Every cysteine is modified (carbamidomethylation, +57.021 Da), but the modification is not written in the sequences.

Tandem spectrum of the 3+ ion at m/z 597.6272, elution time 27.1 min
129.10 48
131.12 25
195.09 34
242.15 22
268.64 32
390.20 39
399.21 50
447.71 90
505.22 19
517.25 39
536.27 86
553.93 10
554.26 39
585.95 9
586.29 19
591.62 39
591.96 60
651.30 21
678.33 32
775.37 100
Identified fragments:
- 399.21: y3
- 536.27: y4
- 268.64: y4 2+
- 651.30: y5
- 390.20: y6 2+
- 447.71: y7 2+
- 505.22: y8 2+
- 678.33: y11 2+
- 775.37: y13 2+
- 517.25: y13 3+
- 242.15: b2
- 591.62: parent-H2O 3+
- 591.96: parent-NH3 3+
- 195.09: internal GH
Potential peptides:
  LQGHFKAN(deam)DKDHHSR, 0.98
Molecular formula: C76H115N27O24
Share of listed intensity explained: 82%
Protein: Small ribosomal subunit protein uS15 (rpsO, Q88DV9)
Location: 39-53
Protein's organism: Pseudomonas putida
Observed mass: 1789.860 Da

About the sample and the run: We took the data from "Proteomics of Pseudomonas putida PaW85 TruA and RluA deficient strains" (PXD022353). The sample analysed here came from Pseudomonas putida KT2440. The sample: strain: PaW85 (KT2440 isogenic); material: whole cells; genotype: truA deletion; medium: M9 glucose + casamino acids; time: mid-log phase. Protease for the digest: trypsin. The peptides were measured on LTQ Orbitrap XL.